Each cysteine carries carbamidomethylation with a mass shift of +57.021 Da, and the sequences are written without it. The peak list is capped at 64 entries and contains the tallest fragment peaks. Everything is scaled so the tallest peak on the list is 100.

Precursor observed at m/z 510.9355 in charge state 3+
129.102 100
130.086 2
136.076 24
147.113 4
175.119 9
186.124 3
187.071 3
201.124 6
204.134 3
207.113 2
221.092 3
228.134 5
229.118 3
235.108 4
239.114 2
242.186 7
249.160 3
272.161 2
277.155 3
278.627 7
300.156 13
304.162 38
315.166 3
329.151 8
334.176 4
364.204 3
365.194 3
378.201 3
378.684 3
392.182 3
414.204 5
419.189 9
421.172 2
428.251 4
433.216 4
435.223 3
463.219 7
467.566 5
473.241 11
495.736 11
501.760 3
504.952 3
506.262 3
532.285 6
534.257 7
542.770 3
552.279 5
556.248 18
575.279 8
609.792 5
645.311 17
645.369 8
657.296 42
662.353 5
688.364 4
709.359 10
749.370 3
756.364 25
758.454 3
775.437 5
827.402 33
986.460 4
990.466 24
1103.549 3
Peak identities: {"y(1) +R": 175.119, "y(2) +E": 304.162, "y(3) +D": 419.189, "y(4) +H": 556.248, "y(4)++": 278.627, "y(5) +T": 657.296, "y(5)++": 329.151, "y(6) +V": 756.364, "y(6)++": 378.684, "y(7) +A": 827.402, "y(7)++": 414.204, "y(8) +Y": 990.466, "y(8)++": 495.736, "y(9) +I": 1103.549, "y(9)++": 552.279, "y(10)++ +D": 609.792, "y(11)++ +A": 645.311, "y(12)++ +K": 709.359, "y(12)+++": 473.241, "b(2) +IK": 242.186, "b(4) +AD": 428.251, "b(7) +IYA": 775.437, "internal AD": 187.071, "internal VT": 201.124, "internal YA-CO": 207.113, "internal DI": 229.118, "internal YA": 235.108, "internal TH": 239.114, "internal IY-CO": 249.160, "internal AVT": 272.161, "internal IY": 277.155, "internal ADI": 300.156, "internal KAD": 315.166, "internal YAV": 334.176, "internal DIY": 392.182, "internal YAVT": 435.223, "internal ADIY": 463.219, "imm Y": 136.076}
ID: IKADIYAVTHDER
Reliability: 0.99
Elemental formula: C67H107N19O22
Calculated mass: 1529.7838 Da
Backbone bonds with an ion: 12 of 12
Taxon: Sulfurospirillum multivorans
Precursor neutral mass: 1529.785 Da
Residues whose order the peaks leave open: none

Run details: The study covers Sulfurospirillum multivorans and Sulfurospirillum cavolei NBRC 109482. Experimental condition: material: cells; extract: crude extract, short SDS gel cleanup. The proteins were cleaved with trypsin. Instrument: Orbitrap Fusion (fragmentation by HCD).